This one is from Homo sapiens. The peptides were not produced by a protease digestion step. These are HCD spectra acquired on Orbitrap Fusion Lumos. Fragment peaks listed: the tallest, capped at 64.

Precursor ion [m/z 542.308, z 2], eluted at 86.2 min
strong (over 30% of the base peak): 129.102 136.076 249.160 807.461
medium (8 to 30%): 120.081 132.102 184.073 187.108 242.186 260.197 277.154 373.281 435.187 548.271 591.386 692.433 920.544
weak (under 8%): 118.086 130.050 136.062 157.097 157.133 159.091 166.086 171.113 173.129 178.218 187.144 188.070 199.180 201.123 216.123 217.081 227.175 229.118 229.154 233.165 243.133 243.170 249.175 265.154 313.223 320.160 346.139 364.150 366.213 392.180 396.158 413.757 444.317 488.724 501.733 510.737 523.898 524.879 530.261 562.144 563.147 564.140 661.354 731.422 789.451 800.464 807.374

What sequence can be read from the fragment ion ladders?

With m/z 542.308 and charge 2+, the precursor has a neutral mass of 1082.601 Da.

y ladder from the C-terminus, baseline water + proton = 19.018:
y1 132.102: +113.084 = L/I
y2 260.197: +128.095 = K
y3 373.281: +113.084 = L/I
y4 444.317: +71.036 = A
y5 591.386: +147.069 = F
y6 692.433: +101.047 = T
y7 807.461: +115.028 = D
y8 920.544: +113.083 = L/I
How far from the last y ion to MH+? 163.06 = Y

b series read N-terminus first; origin at a proton (1.007):
b2 277.154: +276.147 = a gap that fits L/I + Y (order open)
b3 392.180: +115.026 = D

The matching sequence is YLDTFALKL, which has a calculated mass of 1082.601 Da. The steps do not tell L from I, so the letters chosen there are not shown by the ladders.

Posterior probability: 99%
Explained peaks: 132.102 -> y1 | 260.197 -> y2 | 373.281 -> y3 | 444.317 -> y4 | 591.386 -> y5 | 692.433 -> y6 | 807.461 -> y7 | 920.544 -> y8 | 277.154 -> b2 | 392.180 -> b3 | 242.186 -> y2-H2O | 243.170 -> y2-NH3 | 789.451 -> y7-H2O | 249.160 -> a2 | 201.123 -> internal LD-CO | 217.081 -> internal DT | 229.118 -> internal LD | 313.223 -> internal ALK | 320.160 -> internal TFA | 346.139 -> internal DTF-H2O | 364.150 -> internal DTF | 435.187 -> internal DTFA | 120.081 -> Imm-F | 136.076 -> Imm-Y